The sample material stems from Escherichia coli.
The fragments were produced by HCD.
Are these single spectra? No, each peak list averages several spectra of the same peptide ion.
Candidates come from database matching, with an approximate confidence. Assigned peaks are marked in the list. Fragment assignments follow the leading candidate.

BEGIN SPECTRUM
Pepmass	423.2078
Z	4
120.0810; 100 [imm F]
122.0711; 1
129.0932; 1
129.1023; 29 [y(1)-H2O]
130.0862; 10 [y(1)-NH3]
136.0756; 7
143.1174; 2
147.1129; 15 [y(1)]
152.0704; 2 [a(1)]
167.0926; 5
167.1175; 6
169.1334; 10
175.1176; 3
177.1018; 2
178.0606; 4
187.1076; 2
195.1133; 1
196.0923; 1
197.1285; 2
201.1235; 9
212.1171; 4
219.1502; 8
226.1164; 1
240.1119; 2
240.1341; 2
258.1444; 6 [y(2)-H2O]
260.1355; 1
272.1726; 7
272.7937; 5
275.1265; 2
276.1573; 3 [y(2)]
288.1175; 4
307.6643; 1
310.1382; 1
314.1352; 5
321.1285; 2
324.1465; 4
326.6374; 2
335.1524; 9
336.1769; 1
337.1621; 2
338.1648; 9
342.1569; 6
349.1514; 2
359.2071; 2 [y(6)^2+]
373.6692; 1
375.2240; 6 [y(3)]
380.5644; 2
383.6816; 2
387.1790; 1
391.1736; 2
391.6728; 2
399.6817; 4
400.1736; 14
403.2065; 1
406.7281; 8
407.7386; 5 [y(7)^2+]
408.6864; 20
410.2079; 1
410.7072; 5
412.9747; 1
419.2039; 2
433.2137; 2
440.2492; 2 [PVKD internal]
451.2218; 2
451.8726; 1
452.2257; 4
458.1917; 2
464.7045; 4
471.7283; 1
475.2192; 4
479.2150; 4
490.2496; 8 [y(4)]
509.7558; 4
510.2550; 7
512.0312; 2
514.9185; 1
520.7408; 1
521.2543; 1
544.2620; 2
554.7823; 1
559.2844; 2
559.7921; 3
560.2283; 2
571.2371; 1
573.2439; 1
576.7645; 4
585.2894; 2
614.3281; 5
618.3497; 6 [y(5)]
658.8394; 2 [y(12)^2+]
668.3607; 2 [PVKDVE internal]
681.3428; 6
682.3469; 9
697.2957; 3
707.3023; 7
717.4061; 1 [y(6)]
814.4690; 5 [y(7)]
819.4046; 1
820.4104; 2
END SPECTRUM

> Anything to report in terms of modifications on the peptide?
Yes, the peptide carries dioxidation on F1.

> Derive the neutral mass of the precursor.
1688.802 Da, obtained as 4 × (m/z − 1.00728).

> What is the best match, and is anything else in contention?
F[Dioxidation]GHHGGNHPVKDVEK
Probability correct: 0.99

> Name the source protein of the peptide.
Carbamoyl phosphate synthase small chain (carA, P0A6F1), residues 288 to 302.

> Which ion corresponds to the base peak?
Assignment for m/z 120.0810: imm F, i.e. the immonium ion of phenylalanine.

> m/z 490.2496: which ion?
That's y(4) at m/z 490.2496, in other words the last 4 residues (DVEK), charge 1+.

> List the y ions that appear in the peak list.
y1, y2, y3, y4, y5, y6, y7 and y12.